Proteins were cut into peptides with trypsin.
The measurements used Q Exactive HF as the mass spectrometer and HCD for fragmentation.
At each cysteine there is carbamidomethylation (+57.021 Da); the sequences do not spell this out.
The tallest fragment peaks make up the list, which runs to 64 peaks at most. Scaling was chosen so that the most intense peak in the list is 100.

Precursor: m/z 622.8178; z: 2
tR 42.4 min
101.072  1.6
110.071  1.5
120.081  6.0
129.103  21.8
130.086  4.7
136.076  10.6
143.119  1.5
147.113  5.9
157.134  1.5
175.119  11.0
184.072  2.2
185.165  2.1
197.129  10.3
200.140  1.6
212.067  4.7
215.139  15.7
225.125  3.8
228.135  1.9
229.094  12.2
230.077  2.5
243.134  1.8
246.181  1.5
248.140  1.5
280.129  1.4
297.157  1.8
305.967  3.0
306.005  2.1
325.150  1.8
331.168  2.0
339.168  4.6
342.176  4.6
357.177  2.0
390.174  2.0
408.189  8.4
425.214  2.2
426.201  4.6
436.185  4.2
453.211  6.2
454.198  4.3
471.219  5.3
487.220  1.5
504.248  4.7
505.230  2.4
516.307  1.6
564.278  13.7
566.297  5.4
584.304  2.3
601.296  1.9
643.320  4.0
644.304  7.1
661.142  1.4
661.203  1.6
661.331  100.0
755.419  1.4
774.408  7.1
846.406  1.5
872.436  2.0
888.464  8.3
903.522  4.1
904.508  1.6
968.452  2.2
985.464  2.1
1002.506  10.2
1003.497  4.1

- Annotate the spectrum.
  136.08 immonium Y
175.12 y1
200.14 internal IN-CO
215.14 a2
225.13 b2-H2O
228.14 internal IN
229.09 internal NN
243.13 b2
331.17 y5^2
339.17 b3-H2O
342.18 internal INN
357.18 b3
453.21 b4-H2O
454.20 b4-NH3
471.22 b4
487.22 internal PPYE
564.28 y4
566.30 b5-H2O
584.30 b5
643.32 y5-H2O
644.30 y5-NH3
661.33 y5
774.41 y6
888.46 y7
1002.51 y8

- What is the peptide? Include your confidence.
  EINNLPPYER
Confidence: confident, 99%